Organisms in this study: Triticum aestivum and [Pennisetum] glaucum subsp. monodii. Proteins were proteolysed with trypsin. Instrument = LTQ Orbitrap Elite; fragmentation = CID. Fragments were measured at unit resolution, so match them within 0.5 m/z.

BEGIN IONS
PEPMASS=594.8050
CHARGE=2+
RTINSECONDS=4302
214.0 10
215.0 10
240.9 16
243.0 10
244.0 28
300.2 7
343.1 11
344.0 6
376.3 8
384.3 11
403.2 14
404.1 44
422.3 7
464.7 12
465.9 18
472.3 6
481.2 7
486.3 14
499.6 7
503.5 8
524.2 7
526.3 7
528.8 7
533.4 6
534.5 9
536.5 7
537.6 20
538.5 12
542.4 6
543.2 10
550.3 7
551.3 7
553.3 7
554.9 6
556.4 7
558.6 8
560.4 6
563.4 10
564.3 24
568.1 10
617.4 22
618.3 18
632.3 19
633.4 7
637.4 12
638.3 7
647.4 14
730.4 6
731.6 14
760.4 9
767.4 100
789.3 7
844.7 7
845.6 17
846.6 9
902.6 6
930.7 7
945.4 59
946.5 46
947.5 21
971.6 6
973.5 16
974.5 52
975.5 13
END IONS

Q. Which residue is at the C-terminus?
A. K, lysine.

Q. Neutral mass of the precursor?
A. Multiplying (m/z − 1.00728) by 2 gives a neutral mass of 1187.595 Da.

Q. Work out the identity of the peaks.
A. y8 = 767.4 | b10 = 945.4 | b10 13C = 946.5 | b4-18 = 404.1 | y2 = 244.0 | y11^2 = 537.6 | y9^2 = 465.9 | b3-18 = 240.9 | y3 = 343.1 | y8^2 = 384.3 | b8 = 789.3 | y5-18 = 481.2

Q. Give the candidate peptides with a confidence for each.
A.
* (+43.01)-AGSYPGNVGVPK (85%)